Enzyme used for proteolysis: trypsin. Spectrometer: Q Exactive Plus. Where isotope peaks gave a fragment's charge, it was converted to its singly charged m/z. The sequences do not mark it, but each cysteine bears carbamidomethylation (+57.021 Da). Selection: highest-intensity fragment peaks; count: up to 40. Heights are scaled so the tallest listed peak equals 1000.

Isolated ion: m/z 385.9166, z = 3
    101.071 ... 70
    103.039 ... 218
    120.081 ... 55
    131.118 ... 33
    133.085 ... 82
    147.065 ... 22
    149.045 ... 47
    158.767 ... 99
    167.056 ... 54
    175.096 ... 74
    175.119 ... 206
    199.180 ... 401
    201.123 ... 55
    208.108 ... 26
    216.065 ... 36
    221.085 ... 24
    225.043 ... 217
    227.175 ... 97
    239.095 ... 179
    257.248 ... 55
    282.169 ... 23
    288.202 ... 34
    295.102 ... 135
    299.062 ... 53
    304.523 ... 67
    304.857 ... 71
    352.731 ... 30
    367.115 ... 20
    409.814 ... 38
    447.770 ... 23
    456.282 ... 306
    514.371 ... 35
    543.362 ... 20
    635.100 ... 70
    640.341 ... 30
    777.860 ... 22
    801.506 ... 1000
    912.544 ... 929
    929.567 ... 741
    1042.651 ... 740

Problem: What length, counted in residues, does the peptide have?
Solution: Residues: 9.

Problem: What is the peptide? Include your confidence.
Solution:
1. LLQPFLLRR, probability 99%

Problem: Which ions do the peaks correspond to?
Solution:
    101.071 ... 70 [imm(Q)]
    103.039 ... 218 [?]
    120.081 ... 55 [imm(F)]
    131.118 ... 33 [?]
    133.085 ... 82 [?]
    147.065 ... 22 [?]
    149.045 ... 47 [?]
    158.767 ... 99 [?]
    167.056 ... 54 [?]
    175.096 ... 74 [?]
    175.119 ... 206 [y1]
    199.180 ... 401 [a2]
    201.123 ... 55 [?]
    208.108 ... 26 [?]
    216.065 ... 36 [?]
    221.085 ... 24 [?]
    225.043 ... 217 [?]
    227.175 ... 97 [b2]
    239.095 ... 179 [?]
    257.248 ... 55 [?]
    282.169 ... 23 [?]
    288.202 ... 34 [?]
    295.102 ... 135 [?]
    299.062 ... 53 [?]
    304.523 ... 67 [?]
    304.857 ... 71 [?]
    352.731 ... 30 [y5^2]
    367.115 ... 20 [?]
    409.814 ... 38 [?]
    447.770 ... 23 [?]
    456.282 ... 306 [?]
    514.371 ... 35 [?]
    543.362 ... 20 [?]
    635.100 ... 70 [?]
    640.341 ... 30 [?]
    777.860 ... 22 [?]
    801.506 ... 1000 [y6]
    912.544 ... 929 [y7-17]
    929.567 ... 741 [y7]
    1042.651 ... 740 [y8]

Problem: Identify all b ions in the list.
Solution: b2.

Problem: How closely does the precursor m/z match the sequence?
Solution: The calculated value is m/z 385.9169, and the resulting error is -0.7 ppm.